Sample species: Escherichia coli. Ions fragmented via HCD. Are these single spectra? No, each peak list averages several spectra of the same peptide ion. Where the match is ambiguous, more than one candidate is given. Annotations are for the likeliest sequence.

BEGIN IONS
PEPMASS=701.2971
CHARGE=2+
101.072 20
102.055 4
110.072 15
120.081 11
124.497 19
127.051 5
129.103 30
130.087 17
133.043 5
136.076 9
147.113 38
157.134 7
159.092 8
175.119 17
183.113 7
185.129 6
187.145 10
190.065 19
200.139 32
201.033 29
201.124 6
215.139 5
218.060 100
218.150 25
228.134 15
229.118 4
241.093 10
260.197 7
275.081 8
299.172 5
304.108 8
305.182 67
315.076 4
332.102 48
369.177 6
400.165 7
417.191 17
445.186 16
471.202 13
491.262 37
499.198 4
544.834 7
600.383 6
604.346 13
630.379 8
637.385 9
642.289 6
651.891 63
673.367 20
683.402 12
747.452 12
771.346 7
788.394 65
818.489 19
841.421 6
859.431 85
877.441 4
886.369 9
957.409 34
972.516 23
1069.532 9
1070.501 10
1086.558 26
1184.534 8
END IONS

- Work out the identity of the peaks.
  147.113 = y1+; 218.150 = y2+; 305.182 = y3+; 491.262 = y4+; 604.346 = y5+; 771.346 = y6+; 886.369 = y7+; 957.409 = y8+; 1070.501 = y9+; 1184.534 = y10+; 218.060 = b2+; 332.102 = b3+; 445.186 = b4+; 129.103 = y1-H2O+; 130.087 = y1-NH3+; 200.139 = y2-H2O+; 201.124 = y2-NH3+; 673.367 = y6-H3PO4+; 788.394 = y7-H3PO4+; 859.431 = y8-H3PO4+; 972.516 = y9-H3PO4+; 1086.558 = y10-H3PO4+; 315.076 = b3-NH3+; 499.198 = b5-NH3+; 190.065 = a2+; 304.108 = a3+; 417.191 = a4+; 157.134 = internal-LA-CO; 185.129 = internal-LA; 228.134 = internal-NL; 275.081 = internal-C[+57.0215]N; 299.172 = internal-NLA; 133.043 = imm. C(cam); 159.092 = imm. W

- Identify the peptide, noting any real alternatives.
  GC[+57.0215]NLADS[+79.9663]LWSAK
Reliability: very high, 99%

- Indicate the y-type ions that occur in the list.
  y1, y2, y3, y4, y5, y6, y7, y8, y9 and y10.